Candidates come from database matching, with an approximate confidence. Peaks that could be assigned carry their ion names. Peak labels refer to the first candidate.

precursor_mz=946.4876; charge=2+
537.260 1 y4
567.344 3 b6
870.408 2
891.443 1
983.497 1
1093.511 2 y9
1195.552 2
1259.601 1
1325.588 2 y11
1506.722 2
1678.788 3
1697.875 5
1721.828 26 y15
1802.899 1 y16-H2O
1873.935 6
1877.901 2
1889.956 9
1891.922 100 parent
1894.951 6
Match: AVPSLVMTDEQAIFNEK
Chance of being right: 90%
Modified residues: none
Calculated mass: 1890.9397 Da
Precursor error: +11.1 ppm
Explained intensity: 77%
Backbone bonds with an ion: 4 of 16
Order not shown by the fragments: A1-V2, P3-V6, M7-T8, D9-I13, F14-K17

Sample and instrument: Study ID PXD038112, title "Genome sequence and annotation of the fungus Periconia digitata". The sample material stems from Periconia digitata. Sample details: strain: Y3 (CNCM I-4278); material: mycelium. Enzyme used for proteolysis: trypsin. Acquired on timsTOF Pro.